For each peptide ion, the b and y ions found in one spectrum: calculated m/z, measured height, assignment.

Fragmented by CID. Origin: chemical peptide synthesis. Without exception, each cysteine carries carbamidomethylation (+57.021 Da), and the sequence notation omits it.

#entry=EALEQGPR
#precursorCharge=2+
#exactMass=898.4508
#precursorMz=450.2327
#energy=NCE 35
m/z,relative abundance,ion
175.1190,10,y1
201.0870,40,b2
272.1717,190,y2
293.6508,50,y5^2
314.1711,30,b3
329.1932,1000,y3
350.1928,230,y6^2
443.2137,10,b4
457.2518,610,y4
571.2722,30,b5
586.2944,320,y5
628.2937,10,b6
699.3784,100,y6
//

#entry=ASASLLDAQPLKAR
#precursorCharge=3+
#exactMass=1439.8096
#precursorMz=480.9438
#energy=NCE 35
m/z,relative abundance,ion
159.0764,100,b2
230.1135,20,b3
292.6976,70,y5^2
317.1456,60,b4
356.7269,30,y6^2
392.2454,150,y7^2
430.2296,180,b5
449.7589,450,y8^2
506.3009,820,y9^2
543.3137,60,b6
562.8430,290,y10^2
584.3879,40,y5
598.3377,20,b12^2
606.3589,580,y11^2
633.8563,20,b13^2
641.8775,1000,y12^2
658.3406,30,b7
685.3936,230,y13^2
729.3777,10,b8
857.4363,10,b9
//

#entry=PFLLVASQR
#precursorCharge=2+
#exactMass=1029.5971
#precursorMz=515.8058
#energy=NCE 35
m/z,relative abundance,ion
175.1190,30,y1
245.1284,550,b2
303.1775,70,y2
358.2125,610,b3
390.2096,390,y3
461.2467,870,y4
471.2966,540,b4
560.3151,1000,y5
570.3650,500,b5
641.4021,280,b6
673.3992,820,y6
728.4341,40,b7
786.4832,940,y7
856.4927,30,b8
933.5516,100,y8
//